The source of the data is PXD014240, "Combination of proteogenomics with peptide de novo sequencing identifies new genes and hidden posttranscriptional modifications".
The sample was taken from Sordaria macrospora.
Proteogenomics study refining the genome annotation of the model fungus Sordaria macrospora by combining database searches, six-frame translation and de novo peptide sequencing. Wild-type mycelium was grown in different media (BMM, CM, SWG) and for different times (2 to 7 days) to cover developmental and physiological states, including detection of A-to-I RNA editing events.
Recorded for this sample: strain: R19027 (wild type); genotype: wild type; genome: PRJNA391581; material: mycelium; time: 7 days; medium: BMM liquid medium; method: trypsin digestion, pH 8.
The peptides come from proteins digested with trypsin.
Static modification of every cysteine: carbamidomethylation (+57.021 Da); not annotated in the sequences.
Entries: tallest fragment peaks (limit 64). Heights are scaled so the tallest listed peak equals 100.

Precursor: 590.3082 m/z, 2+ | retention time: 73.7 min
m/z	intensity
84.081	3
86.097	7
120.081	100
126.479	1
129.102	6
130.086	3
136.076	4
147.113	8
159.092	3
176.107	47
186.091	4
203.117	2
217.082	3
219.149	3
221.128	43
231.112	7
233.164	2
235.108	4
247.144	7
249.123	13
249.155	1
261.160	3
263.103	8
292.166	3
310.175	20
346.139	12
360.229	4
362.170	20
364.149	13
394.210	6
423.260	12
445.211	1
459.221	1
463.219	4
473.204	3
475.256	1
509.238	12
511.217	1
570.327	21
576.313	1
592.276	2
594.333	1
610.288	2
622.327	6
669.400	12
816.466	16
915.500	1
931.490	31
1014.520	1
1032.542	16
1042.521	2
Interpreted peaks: K-NH3 immonium at 84.08; L/I immonium at 86.10; F immonium at 120.08; y1-H2O at 129.10; y1-NH3 at 130.09; Y immonium at 136.08; y1 at 147.11; internal-TD at 217.08; internal-FV-CO at 219.15; a2 at 221.13; b2-H2O at 231.11; internal-FL-CO at 233.16; internal-DF-CO at 235.11; internal-FV at 247.14; b2 at 249.12; internal-FL at 261.16; internal-DF at 263.10; y2-H2O at 292.17; y2 at 310.18; b3-H2O at 346.14; internal-VFL at 360.23; internal-DFV at 362.17; b3 at 364.15; internal-FVF at 394.21; y3 at 423.26; internal-TDFV at 463.22; internal-DFVF at 509.24; b4 at 511.22; y4 at 570.33; b5-H2O at 592.28; b5 at 610.29; y5 at 669.40; y6 at 816.47; y7 at 931.49; y8-H2O at 1014.52; y8 at 1032.54
Best match: FTDFVFLYK
Conf.: very high
Modifications: none; Precursor error: +0.6 ppm; Share of listed intensity explained: 85%; Bond coverage: 8 of 8; Organism: Sordaria macrospora; Order not fixed by the main ion series: none